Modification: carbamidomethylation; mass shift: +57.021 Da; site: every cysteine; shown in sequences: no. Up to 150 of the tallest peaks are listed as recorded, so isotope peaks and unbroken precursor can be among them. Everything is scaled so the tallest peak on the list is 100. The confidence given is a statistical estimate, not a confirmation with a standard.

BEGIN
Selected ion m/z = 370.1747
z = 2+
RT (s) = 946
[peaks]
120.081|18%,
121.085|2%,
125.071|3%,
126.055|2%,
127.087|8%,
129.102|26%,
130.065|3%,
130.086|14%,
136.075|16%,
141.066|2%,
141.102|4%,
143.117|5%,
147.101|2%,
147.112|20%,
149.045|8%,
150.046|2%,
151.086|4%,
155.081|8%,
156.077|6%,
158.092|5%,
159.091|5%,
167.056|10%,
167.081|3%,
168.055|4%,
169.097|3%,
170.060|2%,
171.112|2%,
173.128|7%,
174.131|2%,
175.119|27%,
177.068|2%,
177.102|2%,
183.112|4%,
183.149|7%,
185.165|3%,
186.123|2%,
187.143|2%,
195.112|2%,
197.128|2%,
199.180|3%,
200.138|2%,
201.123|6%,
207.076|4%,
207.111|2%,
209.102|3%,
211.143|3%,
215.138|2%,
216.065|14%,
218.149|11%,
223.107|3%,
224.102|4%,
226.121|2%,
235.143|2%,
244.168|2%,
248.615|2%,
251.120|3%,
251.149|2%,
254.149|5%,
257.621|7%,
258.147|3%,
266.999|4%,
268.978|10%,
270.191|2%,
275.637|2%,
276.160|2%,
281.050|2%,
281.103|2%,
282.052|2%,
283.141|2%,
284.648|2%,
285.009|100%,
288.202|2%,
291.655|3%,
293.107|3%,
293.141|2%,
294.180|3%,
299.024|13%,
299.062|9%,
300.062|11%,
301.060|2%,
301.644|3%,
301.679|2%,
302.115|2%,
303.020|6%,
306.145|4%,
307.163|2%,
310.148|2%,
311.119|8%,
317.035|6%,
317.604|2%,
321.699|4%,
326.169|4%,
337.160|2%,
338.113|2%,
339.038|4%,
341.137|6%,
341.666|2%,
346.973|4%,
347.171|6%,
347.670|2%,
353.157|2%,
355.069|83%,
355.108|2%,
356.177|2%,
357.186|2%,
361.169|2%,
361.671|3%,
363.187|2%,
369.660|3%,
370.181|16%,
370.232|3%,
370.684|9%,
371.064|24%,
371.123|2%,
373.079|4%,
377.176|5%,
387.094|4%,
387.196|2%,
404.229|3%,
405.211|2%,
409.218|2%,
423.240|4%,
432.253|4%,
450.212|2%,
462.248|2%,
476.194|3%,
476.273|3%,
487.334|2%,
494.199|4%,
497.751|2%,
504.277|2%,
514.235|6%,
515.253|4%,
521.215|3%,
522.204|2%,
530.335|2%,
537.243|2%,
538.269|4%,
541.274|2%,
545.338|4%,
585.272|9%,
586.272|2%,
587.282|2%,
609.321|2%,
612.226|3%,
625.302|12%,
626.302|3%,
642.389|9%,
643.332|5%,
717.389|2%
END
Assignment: GPAHSDR
Match confidence: toss-up, 60%
Could also be: other (toss-up, 40%)
Peak identities:
175.12 y1
377.18 y3
514.24 y4
257.62 y4++
585.27 y5
293.14 y5++
341.67 y6++
155.08 b2
226.12 b3
450.21 b5
158.09 y1-NH3
248.62 y4-H2O++
127.09 a2
361.17 prec-H2O++
586.27 y5 isotope

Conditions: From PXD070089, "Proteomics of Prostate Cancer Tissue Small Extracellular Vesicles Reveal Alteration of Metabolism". Sample species: Mus musculus. Recorded for this sample: material: prostate tissue small extracellular vesicles; extract: ultracentrifugation with iodixanol density cushion. Proteolysis was carried out with trypsin. Instrument: Q Exactive HF (fragmentation by HCD).